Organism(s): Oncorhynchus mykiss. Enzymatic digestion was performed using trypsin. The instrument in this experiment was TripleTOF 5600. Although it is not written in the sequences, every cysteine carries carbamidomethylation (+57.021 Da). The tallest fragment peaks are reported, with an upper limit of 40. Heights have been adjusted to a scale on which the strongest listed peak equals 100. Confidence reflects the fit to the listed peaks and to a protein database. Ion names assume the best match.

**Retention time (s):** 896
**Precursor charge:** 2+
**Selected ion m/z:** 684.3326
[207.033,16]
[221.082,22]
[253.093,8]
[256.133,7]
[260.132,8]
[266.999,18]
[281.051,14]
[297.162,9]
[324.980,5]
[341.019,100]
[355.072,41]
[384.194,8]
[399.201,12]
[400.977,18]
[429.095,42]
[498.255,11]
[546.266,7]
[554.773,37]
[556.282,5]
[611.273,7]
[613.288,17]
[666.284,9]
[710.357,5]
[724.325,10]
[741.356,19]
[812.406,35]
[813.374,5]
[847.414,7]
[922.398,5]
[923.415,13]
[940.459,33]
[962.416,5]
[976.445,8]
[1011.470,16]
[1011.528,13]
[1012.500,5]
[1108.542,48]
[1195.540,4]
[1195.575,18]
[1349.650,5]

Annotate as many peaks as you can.
y3 399.201
y10-17^2 546.266
y10^2 554.773
b6 556.282
b12^2 611.273
y5 613.288
y6-17 724.325
y6 741.356
y8-17 923.415
y8 940.459
y9 1011.470
y10 1108.542
y11 1195.575

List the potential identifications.
#1 TASPAQAQDVHDK (prob. 0.99)

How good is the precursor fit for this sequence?
The expected m/z is 684.3311, making the error +2.1 ppm.

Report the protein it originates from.
Triosephosphate isomerase (LOC110489325, A0A060VUA9), residues 174 to 186; number of other genes with the same peptide: 2.

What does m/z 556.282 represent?
The ion b6 accounts for m/z 556.282: the first 6 residues (TASPAQ), charge 1+.

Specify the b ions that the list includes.
b6 and b12.